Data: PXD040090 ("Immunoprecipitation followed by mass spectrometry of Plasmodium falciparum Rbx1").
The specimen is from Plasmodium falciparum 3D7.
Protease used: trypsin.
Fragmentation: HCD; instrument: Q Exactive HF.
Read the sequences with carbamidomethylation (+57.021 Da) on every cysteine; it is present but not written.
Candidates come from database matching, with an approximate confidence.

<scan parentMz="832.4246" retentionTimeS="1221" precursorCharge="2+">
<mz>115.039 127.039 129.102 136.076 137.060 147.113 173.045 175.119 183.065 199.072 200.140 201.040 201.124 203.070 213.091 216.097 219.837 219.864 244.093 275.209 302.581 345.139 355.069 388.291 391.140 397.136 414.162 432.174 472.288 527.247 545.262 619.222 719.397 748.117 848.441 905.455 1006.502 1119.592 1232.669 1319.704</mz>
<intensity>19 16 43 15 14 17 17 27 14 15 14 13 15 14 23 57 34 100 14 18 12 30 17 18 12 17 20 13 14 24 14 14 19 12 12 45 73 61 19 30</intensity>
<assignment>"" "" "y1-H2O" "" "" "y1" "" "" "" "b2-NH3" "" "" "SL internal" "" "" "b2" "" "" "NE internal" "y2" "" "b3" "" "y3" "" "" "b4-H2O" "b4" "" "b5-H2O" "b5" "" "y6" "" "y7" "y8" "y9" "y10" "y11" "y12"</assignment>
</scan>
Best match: TNESLLTGESEDIKK, 99%
Chemical formula: C69H118N18O29 | Calculated mass: 1662.8312 Da | Explained intensity: 57% | Source protein: P-type sodium-transporting ATPase4 (ATP4, A0A143ZZK9) | Protein positions: 277-291 | Organism: Plasmodium falciparum | Observed mass: 1662.835 Da | Residues whose order the peaks leave open: T1-N2, S10-D12